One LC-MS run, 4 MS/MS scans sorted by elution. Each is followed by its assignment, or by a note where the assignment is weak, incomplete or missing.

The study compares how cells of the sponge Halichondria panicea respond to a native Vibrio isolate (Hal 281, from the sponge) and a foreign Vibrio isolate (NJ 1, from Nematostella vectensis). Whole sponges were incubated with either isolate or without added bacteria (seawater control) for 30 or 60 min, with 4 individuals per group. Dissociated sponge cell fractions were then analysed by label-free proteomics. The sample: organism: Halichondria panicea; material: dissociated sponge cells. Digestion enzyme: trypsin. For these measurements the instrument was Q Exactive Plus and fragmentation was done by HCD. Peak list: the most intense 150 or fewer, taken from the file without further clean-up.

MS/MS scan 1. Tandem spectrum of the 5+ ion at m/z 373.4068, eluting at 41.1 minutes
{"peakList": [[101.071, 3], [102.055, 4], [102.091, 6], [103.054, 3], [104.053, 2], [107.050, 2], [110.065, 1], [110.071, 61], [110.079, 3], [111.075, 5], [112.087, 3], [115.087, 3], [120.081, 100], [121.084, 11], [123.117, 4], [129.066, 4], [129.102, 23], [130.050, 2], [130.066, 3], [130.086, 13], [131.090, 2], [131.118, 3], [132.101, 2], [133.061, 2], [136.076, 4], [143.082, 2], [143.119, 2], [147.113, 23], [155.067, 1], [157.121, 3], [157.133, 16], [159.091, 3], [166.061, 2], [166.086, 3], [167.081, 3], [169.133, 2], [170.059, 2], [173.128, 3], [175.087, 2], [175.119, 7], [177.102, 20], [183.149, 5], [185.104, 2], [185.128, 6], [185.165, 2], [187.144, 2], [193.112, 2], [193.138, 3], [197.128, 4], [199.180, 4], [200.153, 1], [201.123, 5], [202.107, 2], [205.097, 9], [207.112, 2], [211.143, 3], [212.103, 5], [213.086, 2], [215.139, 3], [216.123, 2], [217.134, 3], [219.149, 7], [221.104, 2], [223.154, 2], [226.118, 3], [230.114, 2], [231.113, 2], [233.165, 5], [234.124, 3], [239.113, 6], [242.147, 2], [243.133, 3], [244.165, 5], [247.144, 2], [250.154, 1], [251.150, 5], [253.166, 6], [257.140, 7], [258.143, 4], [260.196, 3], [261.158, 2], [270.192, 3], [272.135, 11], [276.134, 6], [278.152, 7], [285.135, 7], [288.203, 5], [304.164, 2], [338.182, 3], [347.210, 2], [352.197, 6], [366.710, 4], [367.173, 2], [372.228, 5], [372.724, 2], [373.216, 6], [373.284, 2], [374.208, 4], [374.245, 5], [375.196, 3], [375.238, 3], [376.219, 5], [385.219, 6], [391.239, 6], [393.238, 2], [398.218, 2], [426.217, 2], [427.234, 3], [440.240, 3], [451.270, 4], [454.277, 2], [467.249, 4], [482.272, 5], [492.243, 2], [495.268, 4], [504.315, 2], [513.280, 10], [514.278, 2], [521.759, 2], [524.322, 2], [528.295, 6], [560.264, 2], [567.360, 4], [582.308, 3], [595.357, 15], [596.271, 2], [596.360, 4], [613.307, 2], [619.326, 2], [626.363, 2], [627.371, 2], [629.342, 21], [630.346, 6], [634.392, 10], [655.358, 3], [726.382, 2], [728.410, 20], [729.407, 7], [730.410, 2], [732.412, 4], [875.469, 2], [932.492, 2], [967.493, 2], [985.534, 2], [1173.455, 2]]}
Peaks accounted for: {"147.11": "y1", "376.22": "y3", "513.28": "y4", "257.14": "y4++", "626.36": "y5", "875.47": "y14++", "270.19": "b2", "385.22": "b3", "193.11": "b3++", "482.27": "b4", "595.36": "b5", "732.41": "b6", "366.71": "b6++", "440.24": "b7++", "619.33": "b10++", "129.10": "y1-H2O", "130.09": "y1-NH3", "495.27": "y4-H2O", "967.49": "y8-NH3", "253.17": "b2-NH3", "454.28": "a4", "567.36": "a5", "183.15": "int(PI-CO)", "211.14": "int(PI)", "212.10": "int(PN)", "213.09": "int(DP)", "221.10": "int(HT-H2O)", "223.15": "int(IH-CO)", "230.11": "int(TQ)", "233.17": "int(FI-CO)", "239.11": "int(HT)", "251.15": "int(IH)", "261.16": "int(FI)", "272.14": "int(RD)", "285.14": "int(HF)", "352.20": "int(IHT)", "367.17": "int(HTQ)", "398.22": "int(IHF)", "101.07": "immonium Q", "110.07": "immonium H", "112.09": "immonium R-NH3", "120.08": "immonium F", "111.08": "immonium H isotope", "121.08": "immonium F isotope", "131.09": "y1-NH3 isotope", "514.28": "y4 isotope", "596.36": "b5 isotope", "627.37": "y5 isotope"}
Best candidate: IRDPIHFPNFIHTQK (very high)
Precursor error: +1.3 ppm
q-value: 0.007

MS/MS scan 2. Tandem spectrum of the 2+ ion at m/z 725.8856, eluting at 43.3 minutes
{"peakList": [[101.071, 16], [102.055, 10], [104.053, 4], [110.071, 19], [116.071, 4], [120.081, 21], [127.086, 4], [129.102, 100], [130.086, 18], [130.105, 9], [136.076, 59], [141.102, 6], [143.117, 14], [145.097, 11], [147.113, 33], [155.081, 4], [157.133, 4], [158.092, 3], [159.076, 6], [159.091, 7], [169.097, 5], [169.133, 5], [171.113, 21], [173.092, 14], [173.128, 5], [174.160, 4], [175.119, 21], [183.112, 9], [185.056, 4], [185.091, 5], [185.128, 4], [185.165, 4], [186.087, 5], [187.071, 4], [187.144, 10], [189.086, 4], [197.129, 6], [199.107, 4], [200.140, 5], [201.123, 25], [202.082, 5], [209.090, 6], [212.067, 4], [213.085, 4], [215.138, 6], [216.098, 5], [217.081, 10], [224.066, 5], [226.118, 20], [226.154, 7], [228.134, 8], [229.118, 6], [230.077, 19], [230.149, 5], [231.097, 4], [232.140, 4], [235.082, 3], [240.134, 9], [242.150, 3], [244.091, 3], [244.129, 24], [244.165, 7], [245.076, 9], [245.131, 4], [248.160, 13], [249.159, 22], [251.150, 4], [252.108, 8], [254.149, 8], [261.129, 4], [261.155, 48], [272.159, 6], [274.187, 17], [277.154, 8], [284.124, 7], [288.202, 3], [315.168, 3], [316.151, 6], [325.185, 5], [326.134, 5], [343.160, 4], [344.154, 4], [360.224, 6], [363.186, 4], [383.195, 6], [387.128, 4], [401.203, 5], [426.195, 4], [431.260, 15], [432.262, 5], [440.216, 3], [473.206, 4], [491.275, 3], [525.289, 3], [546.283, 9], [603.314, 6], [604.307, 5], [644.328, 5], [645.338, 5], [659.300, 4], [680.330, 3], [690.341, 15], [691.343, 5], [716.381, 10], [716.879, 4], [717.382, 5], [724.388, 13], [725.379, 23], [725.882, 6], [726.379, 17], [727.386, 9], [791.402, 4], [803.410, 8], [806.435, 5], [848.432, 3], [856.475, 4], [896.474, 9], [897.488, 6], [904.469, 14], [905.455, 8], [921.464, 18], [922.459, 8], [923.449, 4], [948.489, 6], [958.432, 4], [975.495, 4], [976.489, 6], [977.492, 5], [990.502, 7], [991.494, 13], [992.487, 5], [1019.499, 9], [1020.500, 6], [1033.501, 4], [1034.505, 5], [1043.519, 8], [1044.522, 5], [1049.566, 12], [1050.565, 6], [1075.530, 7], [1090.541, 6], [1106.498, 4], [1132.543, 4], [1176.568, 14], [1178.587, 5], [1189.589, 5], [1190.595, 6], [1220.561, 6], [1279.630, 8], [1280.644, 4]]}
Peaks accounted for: {"147.11": "y1", "261.16": "y2", "360.22": "y3", "431.26": "y4", "546.28": "y5", "806.44": "y7", "921.46": "y8", "1049.57": "y9", "525.29": "y9++", "1178.59": "y10", "1279.63": "y11", "171.11": "b2", "272.16": "b3", "401.20": "b4", "644.33": "b6", "791.40": "b7", "904.47": "b8", "1019.50": "b9", "1090.54": "b10", "1189.59": "b11", "129.10": "y1-H2O", "130.09": "y1-NH3", "244.13": "y2-NH3", "254.15": "b3-H2O", "383.20": "b4-H2O", "143.12": "a2", "244.17": "a3", "716.38": "p-H2O++", "725.38": "p++", "102.06": "immonium E", "120.08": "immonium F", "130.11": "y1-H2O isotope", "245.13": "y2-NH3 isotope", "432.26": "y4 isotope", "645.34": "b6 isotope", "716.88": "p-H2O++ isotope", "717.38": "p-H2O++ 2nd isotope", "725.88": "p++ isotope", "922.46": "y8 isotope", "1020.50": "b9 isotope", "1050.57": "y9 isotope", "1190.60": "b11 isotope", "1280.64": "y11 isotope"}
Best candidate: VATEKDFLDAVNK via the M+1 peak (very high)
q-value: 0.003

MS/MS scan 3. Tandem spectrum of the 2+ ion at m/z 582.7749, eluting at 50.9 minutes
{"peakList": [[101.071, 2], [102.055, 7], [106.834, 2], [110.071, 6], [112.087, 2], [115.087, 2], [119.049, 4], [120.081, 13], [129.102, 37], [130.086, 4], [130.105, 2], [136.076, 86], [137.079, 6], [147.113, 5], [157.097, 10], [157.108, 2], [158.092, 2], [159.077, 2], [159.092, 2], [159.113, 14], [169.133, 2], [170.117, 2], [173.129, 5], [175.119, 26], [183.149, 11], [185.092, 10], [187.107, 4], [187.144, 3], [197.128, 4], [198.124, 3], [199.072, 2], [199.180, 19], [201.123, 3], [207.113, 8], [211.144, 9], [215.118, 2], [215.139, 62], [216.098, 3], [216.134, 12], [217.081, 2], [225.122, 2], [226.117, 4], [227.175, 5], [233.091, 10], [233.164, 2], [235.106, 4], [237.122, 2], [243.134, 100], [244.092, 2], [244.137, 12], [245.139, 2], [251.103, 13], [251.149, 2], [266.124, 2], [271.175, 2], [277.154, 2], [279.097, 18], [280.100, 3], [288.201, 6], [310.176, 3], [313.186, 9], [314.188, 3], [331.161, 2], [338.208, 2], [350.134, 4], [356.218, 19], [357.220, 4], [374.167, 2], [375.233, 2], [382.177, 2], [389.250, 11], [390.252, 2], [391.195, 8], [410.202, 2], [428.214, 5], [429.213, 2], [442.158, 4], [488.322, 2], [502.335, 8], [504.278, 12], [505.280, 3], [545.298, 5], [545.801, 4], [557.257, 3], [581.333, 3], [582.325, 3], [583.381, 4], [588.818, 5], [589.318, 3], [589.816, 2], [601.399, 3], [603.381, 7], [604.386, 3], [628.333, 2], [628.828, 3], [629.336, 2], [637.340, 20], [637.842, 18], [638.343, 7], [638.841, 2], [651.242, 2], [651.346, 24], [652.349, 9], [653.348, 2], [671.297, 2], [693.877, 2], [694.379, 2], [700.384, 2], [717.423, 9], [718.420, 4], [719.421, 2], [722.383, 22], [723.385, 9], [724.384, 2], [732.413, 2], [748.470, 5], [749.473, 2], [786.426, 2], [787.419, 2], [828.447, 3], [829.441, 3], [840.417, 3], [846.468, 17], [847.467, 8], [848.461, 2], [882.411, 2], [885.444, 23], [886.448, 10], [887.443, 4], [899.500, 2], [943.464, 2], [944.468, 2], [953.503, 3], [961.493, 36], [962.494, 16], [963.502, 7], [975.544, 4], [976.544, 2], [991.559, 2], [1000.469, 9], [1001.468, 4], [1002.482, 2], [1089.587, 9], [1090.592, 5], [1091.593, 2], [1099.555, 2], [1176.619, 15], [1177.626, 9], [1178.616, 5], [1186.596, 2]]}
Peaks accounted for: {"147.11": "y1", "504.28": "y4", "722.38": "y6", "885.44": "y7", "1000.47": "y8", "279.10": "b2", "442.16": "b3", "129.10": "y1-H2O", "130.09": "y1-NH3", "251.10": "a2", "382.18": "int(YFA)", "101.07": "immonium Q", "120.08": "immonium F", "136.08": "immonium Y", "130.11": "y1-H2O isotope", "137.08": "immonium Y isotope", "280.10": "b2 isotope", "505.28": "y4 isotope", "723.39": "y6 isotope", "724.38": "y6 2nd isotope", "886.45": "y7 isotope", "1001.47": "y8 isotope"}
Best candidate: YDYFAQQTK via the M+1 peak (moderate)

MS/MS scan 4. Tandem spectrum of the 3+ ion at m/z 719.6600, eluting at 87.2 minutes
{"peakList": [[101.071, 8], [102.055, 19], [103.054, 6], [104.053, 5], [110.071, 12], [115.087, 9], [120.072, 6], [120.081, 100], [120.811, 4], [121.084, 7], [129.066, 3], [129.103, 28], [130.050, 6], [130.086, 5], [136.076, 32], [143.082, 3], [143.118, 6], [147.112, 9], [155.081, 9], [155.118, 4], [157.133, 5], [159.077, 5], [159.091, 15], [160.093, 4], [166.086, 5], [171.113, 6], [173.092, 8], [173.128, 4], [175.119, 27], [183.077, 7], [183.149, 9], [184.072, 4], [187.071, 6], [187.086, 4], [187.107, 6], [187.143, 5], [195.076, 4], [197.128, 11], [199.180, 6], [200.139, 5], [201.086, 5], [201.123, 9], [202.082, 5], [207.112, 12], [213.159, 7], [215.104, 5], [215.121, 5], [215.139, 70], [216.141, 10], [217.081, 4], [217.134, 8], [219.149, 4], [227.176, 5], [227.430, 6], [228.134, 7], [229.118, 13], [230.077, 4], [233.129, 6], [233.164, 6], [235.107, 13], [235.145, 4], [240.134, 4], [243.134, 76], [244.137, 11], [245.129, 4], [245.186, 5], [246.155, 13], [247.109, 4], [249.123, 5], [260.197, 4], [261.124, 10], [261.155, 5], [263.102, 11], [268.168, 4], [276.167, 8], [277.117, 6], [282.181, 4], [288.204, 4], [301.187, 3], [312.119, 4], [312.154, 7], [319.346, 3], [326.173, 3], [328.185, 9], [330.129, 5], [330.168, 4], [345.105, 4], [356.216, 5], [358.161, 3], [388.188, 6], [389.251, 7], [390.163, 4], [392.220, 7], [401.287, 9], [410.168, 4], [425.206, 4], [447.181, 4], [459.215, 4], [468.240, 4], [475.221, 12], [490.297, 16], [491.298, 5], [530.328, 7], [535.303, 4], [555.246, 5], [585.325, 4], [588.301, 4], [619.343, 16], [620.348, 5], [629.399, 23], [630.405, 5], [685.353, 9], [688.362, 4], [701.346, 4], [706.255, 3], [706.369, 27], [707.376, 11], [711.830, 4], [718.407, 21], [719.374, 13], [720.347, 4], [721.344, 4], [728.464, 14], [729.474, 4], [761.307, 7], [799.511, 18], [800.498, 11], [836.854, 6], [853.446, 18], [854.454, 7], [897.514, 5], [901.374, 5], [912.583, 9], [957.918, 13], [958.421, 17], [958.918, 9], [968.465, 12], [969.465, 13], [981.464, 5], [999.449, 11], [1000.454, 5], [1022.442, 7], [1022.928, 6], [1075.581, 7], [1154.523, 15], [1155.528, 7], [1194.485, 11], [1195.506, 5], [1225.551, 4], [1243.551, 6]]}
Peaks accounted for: {"175.12": "y1", "276.17": "y2", "389.25": "y3", "490.30": "y4", "619.34": "y5", "706.37": "y6", "853.45": "y7", "968.47": "y8", "836.85": "y14++", "901.37": "y15++", "957.92": "y16++", "1022.44": "y17++", "243.13": "b2", "356.22": "b3", "688.36": "y6-H2O", "701.35": "b6-H2O", "999.45": "b8-H2O", "215.14": "a2", "312.15": "int(IES-H2O)", "330.17": "int(IES)", "102.06": "immonium E", "120.08": "immonium F", "121.08": "immonium F isotope", "216.14": "a2 isotope", "244.14": "b2 isotope", "491.30": "y4 isotope", "620.35": "y5 isotope", "707.38": "y6 isotope", "854.45": "y7 isotope", "958.42": "y16++ isotope", "958.92": "y16++ 2nd isotope", "969.47": "y8 isotope", "1000.45": "b8-H2O isotope"}
Best candidate: IEIESFFEGDDFSETLTR and a sodium ion in place of a proton (+21.982 Da), position not fixed by the fragments (high)